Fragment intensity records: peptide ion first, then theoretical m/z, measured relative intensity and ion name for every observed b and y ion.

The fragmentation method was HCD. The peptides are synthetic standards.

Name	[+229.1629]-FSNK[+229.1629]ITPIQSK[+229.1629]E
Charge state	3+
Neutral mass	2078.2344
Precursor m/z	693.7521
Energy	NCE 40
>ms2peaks
148.060 ... 0.05 <y1>, 377.239 ... 0.24 <b1>,
464.271 ... 0.13 <b2>, 465.777 ... 0.03 <y6^2+>,
468.289 ... 0.87 <b4^2+>, 505.318 ... 0.27 <y2>,
524.831 ... 0.77 <b5^2+>, 575.355 ... 1.00 <b6^2+>,
578.314 ... 0.21 <b3>, 592.350 ... 0.61 <y3>,
623.882 ... 0.06 <b7^2+>, 680.424 ... 0.23 <b8^2+>,
720.409 ... 0.66 <y4>, 744.453 ... 0.16 <b9^2+>,
751.471 ... 0.10 <y9^2+>, 787.969 ... 0.06 <b10^2+>,
808.493 ... 0.08 <y10^2+>, 833.493 ... 0.19 <y5>,
852.009 ... 0.15 <y11^2+>, 930.546 ... 0.92 <y6>,
935.571 ... 0.15 <b4>, 1031.593 ... 0.30 <y7>,
1048.656 ... 0.11 <b5>, 1144.677 ... 0.07 <y8>,
1149.703 ... 0.10 <b6>
END

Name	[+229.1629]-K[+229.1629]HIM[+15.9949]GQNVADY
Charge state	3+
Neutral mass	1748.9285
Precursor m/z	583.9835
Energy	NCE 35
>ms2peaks
182.081 ... 0.50 <y1>, 294.218 ... 0.01 <b1^2+>,
297.108 ... 0.25 <y2>, 362.747 ... 0.10 <b2^2+>,
368.145 ... 0.03 <y3>, 492.807 ... 0.15 <b4^2+>,
521.318 ... 0.09 <b5^2+>, 585.347 ... 0.28 <b6^2+>,
587.428 ... 0.04 <b1>, 642.368 ... 1.00 <b7^2+>,
691.903 ... 0.22 <b8^2+>, 724.487 ... 0.03 <b2>,
727.421 ... 0.10 <b9^2+>, 784.935 ... 0.10 <b10^2+>,
837.571 ... 0.02 <b3>
END

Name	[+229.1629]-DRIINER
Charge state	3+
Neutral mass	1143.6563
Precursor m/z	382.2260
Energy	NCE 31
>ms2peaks
175.119 ... 1.00 <y1>, 251.153 ... 0.52 <b2^2+>,
304.162 ... 0.12 <y2>, 307.695 ... 0.05 <b3^2+>,
345.197 ... 0.27 <b1>, 364.237 ... 0.09 <b4^2+>,
400.741 ... 0.48 <y6^2+>, 418.204 ... 0.66 <y3>,
421.258 ... 0.23 <b5^2+>, 485.780 ... 0.32 <b6^2+>,
531.289 ... 0.41 <y4>, 644.373 ... 0.25 <y5>,
727.466 ... 0.03 <b4>
END

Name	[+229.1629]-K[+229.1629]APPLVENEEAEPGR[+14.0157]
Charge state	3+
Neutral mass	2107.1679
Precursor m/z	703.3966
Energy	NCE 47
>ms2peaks
172.108 ... 0.46 <y3^2+>, 189.135 ... 0.36 <y1>,
246.156 ... 0.03 <y2>, 294.218 ... 0.45 <b1^2+>,
329.736 ... 1.00 <b2^2+>, 343.209 ... 0.89 <y3>,
378.263 ... 0.86 <b3^2+>, 426.789 ... 0.09 <b4^2+>,
472.251 ... 0.04 <y4>, 483.331 ... 0.47 <b5^2+>,
532.865 ... 0.12 <b6^2+>, 543.289 ... 0.20 <y5>,
587.428 ... 0.42 <b1>, 597.387 ... 0.11 <b7^2+>,
658.465 ... 0.22 <b2>, 672.331 ... 0.10 <y6>,
718.929 ... 0.02 <b9^2+>, 755.518 ... 0.02 <b3>,
801.374 ... 0.04 <y7>, 915.417 ... 0.06 <y8>,
965.655 ... 0.04 <b5>, 1044.459 ... 0.05 <y9>,
1143.528 ... 0.03 <y10>, 1256.612 ... 0.01 <y11>,
1353.664 ... 0.02 <y12>, 1450.717 ... 0.01 <y13>
END

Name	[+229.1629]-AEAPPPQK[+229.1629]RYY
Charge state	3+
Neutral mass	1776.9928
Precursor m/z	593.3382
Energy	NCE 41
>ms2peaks
182.081 ... 0.01 <y1>, 301.207 ... 0.13 <b1>,
430.250 ... 0.53 <b2>, 501.287 ... 1.00 <b3>,
542.311 ... 0.04 <y6^2+>, 590.837 ... 0.16 <y7^2+>,
598.340 ... 0.08 <b4>, 639.364 ... 0.23 <y8^2+>,
674.882 ... 0.06 <y9^2+>, 739.404 ... 0.02 <y10^2+>,
858.503 ... 0.03 <y4>, 986.562 ... 0.01 <y5>,
1083.615 ... 0.16 <y6>, 1180.668 ... 0.22 <y7>,
1277.720 ... 0.16 <y8>, 1348.757 ... 0.03 <y9>
END

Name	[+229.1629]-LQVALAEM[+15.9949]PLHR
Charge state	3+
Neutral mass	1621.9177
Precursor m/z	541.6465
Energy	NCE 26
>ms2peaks
175.119 ... 0.14 <y1>, 261.661 ... 0.18 <y4^2+>,
312.178 ... 0.12 <y2>, 335.179 ... 0.20 <y5^2+>,
343.254 ... 0.02 <b1>, 399.700 ... 0.15 <y6^2+>,
425.262 ... 0.05 <y3>, 435.219 ... 0.26 <y7^2+>,
471.313 ... 0.25 <b2>, 491.761 ... 0.17 <y8^2+>,
522.315 ... 0.98 <y4>, 527.279 ... 0.06 <y9^2+>,
570.381 ... 0.49 <b3>, 641.418 ... 1.00 <b4>,
669.350 ... 0.31 <y5>, 724.910 ... 0.09 <b11^2+>,
754.502 ... 0.65 <b5>, 798.393 ... 0.42 <y6>,
825.540 ... 0.31 <b6>, 869.430 ... 0.46 <y7>,
954.582 ... 0.23 <b7>, 982.514 ... 0.20 <y8>,
1053.551 ... 0.03 <y9>, 1101.618 ... 0.08 <b8>
END